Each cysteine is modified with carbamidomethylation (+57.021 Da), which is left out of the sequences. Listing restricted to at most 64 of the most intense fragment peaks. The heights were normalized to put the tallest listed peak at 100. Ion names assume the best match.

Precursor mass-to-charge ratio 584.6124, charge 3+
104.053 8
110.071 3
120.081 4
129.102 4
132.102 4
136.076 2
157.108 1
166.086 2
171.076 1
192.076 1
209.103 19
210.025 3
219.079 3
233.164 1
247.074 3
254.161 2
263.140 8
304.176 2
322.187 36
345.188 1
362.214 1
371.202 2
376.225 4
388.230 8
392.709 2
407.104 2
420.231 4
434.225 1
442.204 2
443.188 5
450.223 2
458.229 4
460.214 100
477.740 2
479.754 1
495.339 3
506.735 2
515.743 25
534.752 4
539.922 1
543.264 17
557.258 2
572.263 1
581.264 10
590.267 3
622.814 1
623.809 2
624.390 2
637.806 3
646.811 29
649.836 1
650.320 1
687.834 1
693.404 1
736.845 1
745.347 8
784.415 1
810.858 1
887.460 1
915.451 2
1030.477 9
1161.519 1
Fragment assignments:
104.053  M immonium
132.102  y1+
219.079  internal MD-CO
247.074  internal MD
254.161  internal PR
263.140  y2+
345.188  b3+
407.104  internal CMD
442.204  b4-H2O+
443.188  b4-NH3+
460.214  b4+
495.339  internal PRLK
637.806  y10-H2O++
646.811  y10++
687.834  b11++
745.347  b12++
784.415  internal PRLKEC
Suggested sequence: RTSDPRLKECMDML - high
Mods: only the fixed ones
Chemical formula: C70H122N22O24S3
Monoisotopic mass: 1750.8164 Da
Source protein: Glutaminase kidney isoform, mitochondrial (GLS, O94925)
Location: 169-182
Observed mass: 1750.815 Da

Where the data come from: The sample originates from Homo sapiens. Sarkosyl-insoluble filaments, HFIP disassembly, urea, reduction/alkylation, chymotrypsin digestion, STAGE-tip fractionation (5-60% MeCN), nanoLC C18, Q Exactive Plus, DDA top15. The protein sample was treated with chymotrypsin for digestion. The instrument in this experiment was Q Exactive Plus; ions were fragmented by HCD.